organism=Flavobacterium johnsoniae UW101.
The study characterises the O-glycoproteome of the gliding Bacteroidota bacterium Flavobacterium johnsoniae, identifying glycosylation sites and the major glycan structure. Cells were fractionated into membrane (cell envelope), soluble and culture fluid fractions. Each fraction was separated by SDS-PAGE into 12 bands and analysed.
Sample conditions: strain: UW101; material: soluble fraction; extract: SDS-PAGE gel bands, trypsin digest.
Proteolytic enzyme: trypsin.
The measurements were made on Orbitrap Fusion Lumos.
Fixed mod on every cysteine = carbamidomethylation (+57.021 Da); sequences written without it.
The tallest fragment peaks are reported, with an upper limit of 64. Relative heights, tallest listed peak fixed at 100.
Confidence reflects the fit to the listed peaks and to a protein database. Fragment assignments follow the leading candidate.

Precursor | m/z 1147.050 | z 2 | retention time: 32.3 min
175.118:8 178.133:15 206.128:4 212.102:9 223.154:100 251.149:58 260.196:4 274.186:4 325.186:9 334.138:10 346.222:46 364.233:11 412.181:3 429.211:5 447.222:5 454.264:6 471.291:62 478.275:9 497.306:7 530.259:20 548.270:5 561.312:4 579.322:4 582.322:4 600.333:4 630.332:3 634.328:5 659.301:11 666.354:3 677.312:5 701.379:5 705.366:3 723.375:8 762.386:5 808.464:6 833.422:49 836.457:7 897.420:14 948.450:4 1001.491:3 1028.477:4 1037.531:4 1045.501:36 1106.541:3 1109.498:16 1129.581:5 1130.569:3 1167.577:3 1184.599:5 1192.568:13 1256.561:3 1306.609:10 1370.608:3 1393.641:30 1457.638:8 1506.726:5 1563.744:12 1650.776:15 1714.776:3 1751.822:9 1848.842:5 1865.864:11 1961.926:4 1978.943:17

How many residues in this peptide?
Its length is 20 residues.

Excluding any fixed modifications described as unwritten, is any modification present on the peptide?
Yes, namely oxidation on M18.

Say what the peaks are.
175.118: y1+ +R
274.186: y2+ +V
897.420: y7+
1109.498: y9+ +PD
1256.561: y10+ +F
1370.608: y11+ +N
1457.638: y12+ +S
1714.776: y15+ +SGI
251.149: b2+ +HI
364.233: b3+ +L
478.275: b4+ +N
579.322: b5+ +T
666.354: b6+ +S
723.375: b7+ +G
836.457: b8+ +I
1037.531: b10+ +SN
1184.599: b11+ +F
634.328: y5-CH4SO+
762.386: y6-CH4SO+
833.422: y7-CH4SO+
948.450: y8-CH4SO+
1045.501: y9-CH4SO+
1192.568: y10-CH4SO+
1306.609: y11-CH4SO+
1393.641: y12-CH4SO+
1506.726: y13-CH4SO+
1563.744: y14-CH4SO+
1650.776: y15-CH4SO+
1751.822: y16-CH4SO+
1865.864: y17-CH4SO+
1978.943: y18-CH4SO+
346.222: b3-H2O+
561.312: b5-H2O+
705.366: b7-H2O+
1167.577: b11-NH3+
223.154: a2+
808.464: a8+
412.181: PDAQ internal

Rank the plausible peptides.
HILNTSGISNFPDAQYNM[Oxidation]VR (confidence 0.99)

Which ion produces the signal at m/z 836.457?
The identity of the m/z 836.457 peak is b8+: the first 8 residues (HILNTSGI), charge 1+.

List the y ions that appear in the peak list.
y1, y2, y7, y9, y10, y11, y12 and y15.